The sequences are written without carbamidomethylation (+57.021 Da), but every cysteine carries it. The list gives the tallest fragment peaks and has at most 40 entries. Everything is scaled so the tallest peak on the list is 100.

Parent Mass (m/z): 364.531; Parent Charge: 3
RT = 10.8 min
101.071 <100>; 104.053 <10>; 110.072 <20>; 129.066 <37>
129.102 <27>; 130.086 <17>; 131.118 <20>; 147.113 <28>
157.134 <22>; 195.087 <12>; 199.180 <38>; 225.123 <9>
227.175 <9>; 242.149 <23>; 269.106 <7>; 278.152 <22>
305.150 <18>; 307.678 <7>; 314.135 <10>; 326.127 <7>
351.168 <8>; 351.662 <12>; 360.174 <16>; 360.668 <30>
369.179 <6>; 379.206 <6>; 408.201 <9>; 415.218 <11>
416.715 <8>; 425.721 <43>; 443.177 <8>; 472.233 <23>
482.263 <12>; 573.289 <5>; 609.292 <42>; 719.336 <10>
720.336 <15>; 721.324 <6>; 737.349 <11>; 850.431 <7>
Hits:
1. GAILQHGHMK (prob. 0.99)
Modifications: none
Chemical formula: C47H78N16O12S
Share of listed intensity explained: 76%
Backbone bonds with an ion: 7 of 9
Measured neutral mass: 1090.571 Da
Ions assigned: 101.071 -> a2, 104.053 -> Imm-M, 110.072 -> Imm-H, 129.066 -> b2, 129.102 -> y1-H2O, 130.086 -> y1-NH3, 147.113 -> y1, 195.087 -> int. HG, 199.180 -> int. IL-CO, 227.175 -> int. IL, 242.149 -> b3, 269.106 -> int. HM, 278.152 -> y2, 305.150 -> y5^2+, 326.127 -> int. GHM, 360.668 -> y6-NH3^2+, 369.179 -> y6^2+, 379.206 -> int. LQH, 425.721 -> y7^2+, 472.233 -> y4, 482.263 -> y8^2+, 609.292 -> y5, 737.349 -> y6, 850.431 -> y7

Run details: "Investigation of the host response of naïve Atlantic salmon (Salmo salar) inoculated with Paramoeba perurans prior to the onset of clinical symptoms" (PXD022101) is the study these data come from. In terms of species, the sample is from Salmo salar. Recorded for this sample: material: blood serum. Proteolysis: trypsin. The spectra come from Q Exactive, and fragmentation was by HCD.